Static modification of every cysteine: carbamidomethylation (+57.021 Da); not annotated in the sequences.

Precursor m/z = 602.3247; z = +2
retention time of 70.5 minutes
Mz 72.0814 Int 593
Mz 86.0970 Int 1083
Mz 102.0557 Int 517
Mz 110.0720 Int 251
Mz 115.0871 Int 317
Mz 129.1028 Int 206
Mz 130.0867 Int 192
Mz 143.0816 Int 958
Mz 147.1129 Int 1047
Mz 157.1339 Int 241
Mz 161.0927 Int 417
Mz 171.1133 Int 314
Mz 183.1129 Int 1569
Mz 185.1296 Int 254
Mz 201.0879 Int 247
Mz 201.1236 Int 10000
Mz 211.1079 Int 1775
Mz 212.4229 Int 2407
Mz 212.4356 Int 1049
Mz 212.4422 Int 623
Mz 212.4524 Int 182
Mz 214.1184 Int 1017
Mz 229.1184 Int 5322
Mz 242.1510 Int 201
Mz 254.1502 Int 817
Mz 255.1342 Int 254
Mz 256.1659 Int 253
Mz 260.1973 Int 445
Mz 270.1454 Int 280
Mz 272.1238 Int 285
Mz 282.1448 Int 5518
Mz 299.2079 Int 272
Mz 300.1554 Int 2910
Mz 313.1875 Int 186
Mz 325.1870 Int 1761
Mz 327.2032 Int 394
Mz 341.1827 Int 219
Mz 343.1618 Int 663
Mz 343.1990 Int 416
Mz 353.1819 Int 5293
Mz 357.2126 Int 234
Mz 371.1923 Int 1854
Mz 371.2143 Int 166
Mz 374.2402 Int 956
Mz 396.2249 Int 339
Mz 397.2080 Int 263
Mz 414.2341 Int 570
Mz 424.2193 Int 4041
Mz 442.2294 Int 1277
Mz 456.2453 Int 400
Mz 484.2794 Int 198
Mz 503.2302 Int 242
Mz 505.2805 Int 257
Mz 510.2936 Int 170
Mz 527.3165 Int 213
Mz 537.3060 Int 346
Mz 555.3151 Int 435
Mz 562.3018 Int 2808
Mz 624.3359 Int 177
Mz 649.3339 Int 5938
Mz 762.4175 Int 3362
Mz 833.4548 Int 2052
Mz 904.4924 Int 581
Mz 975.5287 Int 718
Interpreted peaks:
147.1129	y1
260.1973	y2
374.2402	y3
505.2805	y4
562.3018	y5
649.3339	y6
762.4175	y7
833.4548	y8
904.4924	y9
975.5287	y10
229.1184	b2
300.1554	b3
371.1923	b4
442.2294	b5
555.3151	b6
129.1028	y1-H2O
130.0867	y1-NH3
357.2126	y3-NH3
211.1079	b2-H2O
282.1448	b3-H2O
353.1819	b4-H2O
424.2193	b5-H2O
537.3060	b6-H2O
624.3359	b7-H2O
102.0557	a1
201.1236	a2
343.1990	a4
414.2341	a5
527.3165	a6
115.0871	int AA-CO
143.0816	int AA
157.1339	int AL-CO
171.1133	int VA
185.1296	int AL
214.1184	int AAA
242.1510	int VAA
256.1659	int AAL
313.1875	int VAAA
327.2032	int AAAL
72.0814	immonium V
86.0970	immonium L/I
Likeliest peptide: EVAAALSGMNLK
Chance of being right: 0.99
Other possibilities: none in contention
Calculated mass: 1202.6329 Da
Bonds covered: 10 of 11
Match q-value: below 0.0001
Source protein: Large subunit ribosomal protein L22 (CNAG_06447, J9VZ02)
Position in protein: 34-45
Protein's organism: Cryptococcus neoformans

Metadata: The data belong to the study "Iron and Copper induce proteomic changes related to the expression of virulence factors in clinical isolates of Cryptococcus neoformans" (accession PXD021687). The specimen is from Cryptococcus neoformans VNI. Experimental condition: strain: clinical isolate 2807 (VNI); material: cytoplasmic protein extract of yeast cells; medium: minimal medium. The enzyme used for digestion was trypsin. Mass spectrometer: Q Exactive HF.